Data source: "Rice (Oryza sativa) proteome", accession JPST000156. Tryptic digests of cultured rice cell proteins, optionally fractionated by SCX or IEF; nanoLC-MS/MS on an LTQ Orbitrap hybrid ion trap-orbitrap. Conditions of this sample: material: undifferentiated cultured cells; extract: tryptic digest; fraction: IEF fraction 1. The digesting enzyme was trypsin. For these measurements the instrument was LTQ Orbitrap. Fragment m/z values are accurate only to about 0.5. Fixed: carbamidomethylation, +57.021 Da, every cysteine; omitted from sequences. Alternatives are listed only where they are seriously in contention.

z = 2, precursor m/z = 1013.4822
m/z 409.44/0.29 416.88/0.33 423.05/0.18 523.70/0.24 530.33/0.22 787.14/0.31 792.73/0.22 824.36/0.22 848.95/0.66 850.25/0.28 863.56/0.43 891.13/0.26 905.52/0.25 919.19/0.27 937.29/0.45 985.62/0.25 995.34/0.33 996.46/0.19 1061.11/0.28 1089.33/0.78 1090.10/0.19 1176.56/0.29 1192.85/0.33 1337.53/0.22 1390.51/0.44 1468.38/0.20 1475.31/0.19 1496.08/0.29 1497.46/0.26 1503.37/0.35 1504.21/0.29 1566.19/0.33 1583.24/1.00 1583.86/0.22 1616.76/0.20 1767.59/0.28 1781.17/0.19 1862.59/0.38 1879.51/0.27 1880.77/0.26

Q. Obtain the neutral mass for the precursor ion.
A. 2024.950 Da, where the mass equals 2 times (m/z − 1.00728).

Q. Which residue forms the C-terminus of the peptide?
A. That is lysine (K).

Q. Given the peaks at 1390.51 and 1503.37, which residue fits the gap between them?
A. The gap equals 112.86 and corresponds to leucine or isoleucine (L/I), which has a residue mass of 113.08.

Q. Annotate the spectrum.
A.
m/z 409.44: y3
m/z 863.56: y7
m/z 1089.33: y9
m/z 1176.56: y10
m/z 1583.24: y13
m/z 792.73: y13(2+)
m/z 848.95: y14(2+)
m/z 905.52: y15(2+)
m/z 530.33: b5
m/z 850.25: b7
m/z 937.29: b8
m/z 1390.51: b12
m/z 1503.37: b13
m/z 919.19: b8-H2O
m/z 1504.21: b13 13C

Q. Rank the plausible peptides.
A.
- SEILSCCSPENLLNYVK 99%